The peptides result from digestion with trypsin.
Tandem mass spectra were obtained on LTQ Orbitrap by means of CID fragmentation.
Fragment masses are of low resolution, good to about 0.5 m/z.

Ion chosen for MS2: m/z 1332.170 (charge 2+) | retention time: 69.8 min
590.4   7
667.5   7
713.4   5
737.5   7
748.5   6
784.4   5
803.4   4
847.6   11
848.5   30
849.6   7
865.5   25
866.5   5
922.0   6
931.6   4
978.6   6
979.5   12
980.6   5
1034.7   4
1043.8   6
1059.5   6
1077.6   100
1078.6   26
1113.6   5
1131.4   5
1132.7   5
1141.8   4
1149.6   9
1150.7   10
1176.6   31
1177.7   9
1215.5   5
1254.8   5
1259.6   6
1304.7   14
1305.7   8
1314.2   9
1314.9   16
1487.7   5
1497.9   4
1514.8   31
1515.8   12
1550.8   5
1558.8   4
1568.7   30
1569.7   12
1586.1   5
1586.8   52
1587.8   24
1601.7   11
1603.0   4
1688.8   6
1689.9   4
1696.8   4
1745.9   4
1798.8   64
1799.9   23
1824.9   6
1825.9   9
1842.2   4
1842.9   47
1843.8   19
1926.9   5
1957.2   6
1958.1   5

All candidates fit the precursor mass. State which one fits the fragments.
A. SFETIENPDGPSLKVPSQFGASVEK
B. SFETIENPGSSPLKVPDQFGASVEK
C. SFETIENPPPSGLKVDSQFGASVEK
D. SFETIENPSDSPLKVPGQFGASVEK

Candidate B. The b and y ion matches total 14 for A, 23 for B, 14 for C and 14 for D.

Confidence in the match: near certain, 99%
Ions assigned: y6 590.4 | y7 737.5 | b7-H2O 803.4 | y8 865.5 | y8 iso1 866.5 | y18^2 922.0 | y19^2 979.5 | y10-H2O 1059.5 | y10 1077.6 | y10 iso1 1078.6 | b11-H2O 1131.4 | b11 1149.6 | y22^2 1150.7 | y11 1176.6 | y11 iso1 1177.7 | y12 1304.7 | y12 iso1 1305.7 | b14 1487.7 | y14 1514.8 | y14 iso1 1515.8 | a15 1558.8 | b15-H2O 1568.7 | b15 1586.8 | b15 iso1 1587.8 | y15 1601.7 | y16 1688.8 | y16 iso1 1689.9 | y17 1745.9 | b17 1798.8 | b17 iso1 1799.9 | y18-H2O 1824.9 | y18-NH3 1825.9 | y18 1842.9 | y18 iso1 1843.8 | b18 1926.9